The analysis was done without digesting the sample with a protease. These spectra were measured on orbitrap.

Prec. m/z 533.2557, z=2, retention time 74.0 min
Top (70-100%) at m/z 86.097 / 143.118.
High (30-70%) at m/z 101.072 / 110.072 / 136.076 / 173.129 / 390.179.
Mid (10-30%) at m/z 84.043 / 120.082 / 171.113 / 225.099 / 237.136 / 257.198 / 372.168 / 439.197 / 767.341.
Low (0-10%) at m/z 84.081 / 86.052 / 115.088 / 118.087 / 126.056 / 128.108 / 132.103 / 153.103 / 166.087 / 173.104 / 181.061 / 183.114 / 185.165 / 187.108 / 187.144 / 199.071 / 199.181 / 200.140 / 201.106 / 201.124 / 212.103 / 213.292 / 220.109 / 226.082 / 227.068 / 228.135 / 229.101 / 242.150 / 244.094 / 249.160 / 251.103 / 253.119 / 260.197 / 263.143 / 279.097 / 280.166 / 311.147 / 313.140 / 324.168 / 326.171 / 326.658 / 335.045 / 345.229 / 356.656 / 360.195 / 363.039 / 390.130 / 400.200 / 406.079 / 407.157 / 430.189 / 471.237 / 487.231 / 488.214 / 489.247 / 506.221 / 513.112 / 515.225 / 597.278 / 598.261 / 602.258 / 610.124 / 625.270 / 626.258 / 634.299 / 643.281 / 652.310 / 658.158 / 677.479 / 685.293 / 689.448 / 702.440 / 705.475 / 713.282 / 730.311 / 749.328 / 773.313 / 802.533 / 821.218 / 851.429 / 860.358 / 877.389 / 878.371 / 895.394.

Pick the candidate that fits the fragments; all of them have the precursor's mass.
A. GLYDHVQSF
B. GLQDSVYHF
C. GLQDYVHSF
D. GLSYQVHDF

Which one? C, GLQDYVHSF.

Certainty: very high
Ion assignments:
- Imm-L/I, 86.097
- Imm-Q, 101.072
- Imm-H, 110.072
- Imm-F, 120.082
- Imm-Y, 136.076
- a2, 143.118
- b2-H2O, 153.103
- y1, 166.087
- b2, 171.113
- HS internal, 225.099
- VH internal, 237.136
- LQ internal, 242.150
- QD internal, 244.094
- DY-CO internal, 251.103
- y2, 253.119
- DY internal, 279.097
- VHS internal, 324.168
- y5^2, 326.658
- y3-H2O, 372.168
- y3, 390.179
- YVH internal, 400.200
- QDY internal, 407.157
- y7-H2O^2, 439.197
- y4-H2O, 471.237
- YVHS internal, 487.231
- y4, 489.247
- DYVH internal, 515.225
- y5-H2O, 634.299
- y5, 652.310
- y6-H2O, 749.328
- y6, 767.341
- y7-H2O, 877.389
- y7-NH3, 878.371
- y7, 895.394